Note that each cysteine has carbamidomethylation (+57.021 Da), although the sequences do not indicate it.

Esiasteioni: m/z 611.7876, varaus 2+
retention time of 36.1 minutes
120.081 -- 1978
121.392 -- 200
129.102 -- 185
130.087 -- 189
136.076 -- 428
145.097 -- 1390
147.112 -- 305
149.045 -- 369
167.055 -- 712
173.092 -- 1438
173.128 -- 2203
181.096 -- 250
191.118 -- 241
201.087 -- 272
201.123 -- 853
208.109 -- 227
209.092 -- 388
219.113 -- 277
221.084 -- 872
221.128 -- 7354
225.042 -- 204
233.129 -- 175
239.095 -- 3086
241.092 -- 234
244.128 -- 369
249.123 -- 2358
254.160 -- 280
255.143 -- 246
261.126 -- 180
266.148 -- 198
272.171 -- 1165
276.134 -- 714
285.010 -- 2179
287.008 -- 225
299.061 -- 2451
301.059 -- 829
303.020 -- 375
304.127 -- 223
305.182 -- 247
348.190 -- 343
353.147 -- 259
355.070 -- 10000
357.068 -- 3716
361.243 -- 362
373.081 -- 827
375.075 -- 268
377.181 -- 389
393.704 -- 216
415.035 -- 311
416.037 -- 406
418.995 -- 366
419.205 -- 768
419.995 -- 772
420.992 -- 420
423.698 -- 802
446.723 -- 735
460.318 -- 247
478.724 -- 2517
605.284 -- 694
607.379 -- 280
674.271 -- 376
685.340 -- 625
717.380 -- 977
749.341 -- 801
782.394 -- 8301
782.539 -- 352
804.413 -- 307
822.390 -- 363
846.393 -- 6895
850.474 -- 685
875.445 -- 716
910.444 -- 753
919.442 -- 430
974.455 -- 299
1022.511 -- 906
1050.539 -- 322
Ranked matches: {"TFQPGSWM[Oxidation]PR": "confident"}
PTMs: oxidation on M8; Calculated mass: 1221.5601 Da; Error: +0.5 ppm; Matched intensity: 42%; Backbone bonds with an ion: 6 of 9; Species: Homo sapiens; Order not shown by the fragments: T1-F2, G5-S6, P9-R10
Matched peaks:
  272.171 y2
  419.205 y3
  605.284 y4
  749.341 y6
  846.393 y7
  423.698 y7^2
  974.455 y8
  249.123 b2
  377.181 b3
  254.160 y2-18
  255.143 y2-17
  685.340 y6-64
  782.394 y7-64
  478.724 y8-18^2
  221.128 a2
  120.081 imm(F)

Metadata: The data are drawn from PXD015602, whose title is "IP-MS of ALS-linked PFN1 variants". In terms of species, the sample is from Homo sapiens. Sample details: extract: immunoprecipitation of PFN1; genotype: wild-type PFN1. Digest: trypsin. Fragmentation by HCD; spectra measured on Q Exactive.